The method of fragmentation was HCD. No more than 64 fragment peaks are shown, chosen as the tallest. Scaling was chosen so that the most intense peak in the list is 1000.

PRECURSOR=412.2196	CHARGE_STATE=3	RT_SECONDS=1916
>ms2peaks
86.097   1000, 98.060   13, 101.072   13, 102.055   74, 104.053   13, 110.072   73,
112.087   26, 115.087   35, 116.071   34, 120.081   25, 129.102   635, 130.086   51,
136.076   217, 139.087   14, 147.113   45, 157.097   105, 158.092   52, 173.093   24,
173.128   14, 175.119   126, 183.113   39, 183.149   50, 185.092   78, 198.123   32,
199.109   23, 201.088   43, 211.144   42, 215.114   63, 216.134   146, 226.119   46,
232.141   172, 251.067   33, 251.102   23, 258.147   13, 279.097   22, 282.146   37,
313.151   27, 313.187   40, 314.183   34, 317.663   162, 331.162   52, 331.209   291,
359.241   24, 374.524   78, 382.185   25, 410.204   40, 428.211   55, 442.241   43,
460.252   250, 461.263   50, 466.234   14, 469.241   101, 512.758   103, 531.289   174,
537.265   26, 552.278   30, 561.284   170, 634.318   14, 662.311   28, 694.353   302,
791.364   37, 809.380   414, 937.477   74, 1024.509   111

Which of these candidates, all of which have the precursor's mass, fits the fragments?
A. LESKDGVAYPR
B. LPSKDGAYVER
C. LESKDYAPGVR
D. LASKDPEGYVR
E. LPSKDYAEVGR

E

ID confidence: confident
Ions assigned: 86.097 Imm-L/I, 102.055 Imm-E, 112.087 Imm-R-NH3, 129.102 internal-VG-CO, 136.076 Imm-Y, 157.097 internal-VG, 158.092 y1-NH3, 173.093 internal-AE-CO, 175.119 y1, 183.149 a2, 185.092 internal-PS, 198.123 internal-SK-H2O, 201.088 internal-AE, 211.144 b2, 215.114 y2-NH3, 216.134 internal-SK, 232.141 y2, 251.102 internal-DY-CO, 279.097 internal-DY, 313.151 internal-SKD-H2O, 313.187 internal-PSK, 314.183 y3-NH3, 331.162 internal-SKD, 331.209 y3, 374.524 y10+++, 442.241 y4-H2O, 460.252 y4, 469.241 y8++, 512.758 y9++, 531.289 y5, 552.278 y10-H2O++, 561.284 y10++, 662.311 internal-PSKDYA, 694.353 y6, 791.364 y7-H2O, 809.380 y7, 937.477 y8, 1024.509 y9